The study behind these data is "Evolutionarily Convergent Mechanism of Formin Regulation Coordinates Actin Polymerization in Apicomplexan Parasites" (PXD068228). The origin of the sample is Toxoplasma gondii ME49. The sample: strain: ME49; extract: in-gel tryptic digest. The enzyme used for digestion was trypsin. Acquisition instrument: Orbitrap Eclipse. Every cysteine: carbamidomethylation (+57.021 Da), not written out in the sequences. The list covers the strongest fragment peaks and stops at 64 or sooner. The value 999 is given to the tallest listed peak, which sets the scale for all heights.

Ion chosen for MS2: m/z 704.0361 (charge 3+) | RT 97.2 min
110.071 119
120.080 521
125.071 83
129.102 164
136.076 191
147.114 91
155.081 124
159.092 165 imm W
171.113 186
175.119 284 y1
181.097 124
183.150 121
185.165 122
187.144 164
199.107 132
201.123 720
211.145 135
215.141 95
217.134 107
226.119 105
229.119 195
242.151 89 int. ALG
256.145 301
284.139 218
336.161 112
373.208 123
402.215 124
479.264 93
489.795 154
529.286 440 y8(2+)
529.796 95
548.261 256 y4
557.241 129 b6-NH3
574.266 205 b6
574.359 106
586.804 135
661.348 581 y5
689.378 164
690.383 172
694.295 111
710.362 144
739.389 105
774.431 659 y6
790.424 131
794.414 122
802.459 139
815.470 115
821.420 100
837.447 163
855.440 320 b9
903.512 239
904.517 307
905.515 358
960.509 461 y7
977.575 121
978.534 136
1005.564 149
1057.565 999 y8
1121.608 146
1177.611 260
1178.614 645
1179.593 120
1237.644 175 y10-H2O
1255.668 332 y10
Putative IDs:
  QALGM[Oxidation]GPLAPTPWLINMQR 90%
Modifications: oxidation on M5
Elemental formula: C94H152N26O25S2
Monoisotopic mass: 2109.0863 Da
Matched intensity: 36%
Bonds covered: 8 of 18
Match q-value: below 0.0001
Source protein: PSP protein (TGME49_314740, S8G2M6)
Position in protein: 417-435
Organism: Toxoplasma gondii
Measured neutral mass: 2109.086 Da